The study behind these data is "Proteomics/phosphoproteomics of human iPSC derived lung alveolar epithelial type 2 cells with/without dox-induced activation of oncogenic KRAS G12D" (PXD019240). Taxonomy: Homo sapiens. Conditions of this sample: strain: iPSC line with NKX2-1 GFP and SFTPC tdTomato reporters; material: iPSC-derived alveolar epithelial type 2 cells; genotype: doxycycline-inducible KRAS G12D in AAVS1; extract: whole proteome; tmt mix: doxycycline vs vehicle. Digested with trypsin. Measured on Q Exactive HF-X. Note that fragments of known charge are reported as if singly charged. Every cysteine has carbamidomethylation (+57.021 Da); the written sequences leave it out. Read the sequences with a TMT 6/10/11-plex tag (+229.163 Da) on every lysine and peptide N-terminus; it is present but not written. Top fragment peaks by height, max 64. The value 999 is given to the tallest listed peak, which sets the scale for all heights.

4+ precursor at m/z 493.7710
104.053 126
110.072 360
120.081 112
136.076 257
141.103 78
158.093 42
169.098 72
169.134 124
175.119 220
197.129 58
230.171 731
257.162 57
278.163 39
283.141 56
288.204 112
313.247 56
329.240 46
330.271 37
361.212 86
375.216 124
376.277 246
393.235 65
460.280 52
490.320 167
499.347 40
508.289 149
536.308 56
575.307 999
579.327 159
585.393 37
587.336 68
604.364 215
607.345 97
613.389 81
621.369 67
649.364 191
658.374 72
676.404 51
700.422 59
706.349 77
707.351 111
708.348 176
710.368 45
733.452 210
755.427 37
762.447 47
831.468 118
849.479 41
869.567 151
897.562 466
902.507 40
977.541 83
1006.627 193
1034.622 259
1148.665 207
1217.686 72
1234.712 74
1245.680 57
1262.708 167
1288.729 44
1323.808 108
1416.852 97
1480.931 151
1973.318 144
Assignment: YFKHNNMASFVR
Conf.: firm
Modified residues: only the fixed ones; Cleavages seen: 8 of 11; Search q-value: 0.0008; Precursor neutral mass: 1971.055 Da; Order not shown by the fragments: F2-K3, S9-V11
Peak annotations: 104.05 [imm(M)], 110.07 [imm(H)], 120.08 [imm(F)], 136.08 [imm(Y)], 158.09 [y1-NH3], 175.12 [y1], 230.17 [whole tag], 257.16 [y2-NH3], 393.24 [b1], 508.29 [y4], 579.33 [y5], 710.37 [y6], 869.57 [a3], 897.56 [b3], 1006.63 [a4], 1034.62 [b4], 1148.67 [b5], 1234.71 [a6], 1245.68 [b6-NH3], 1262.71 [b6]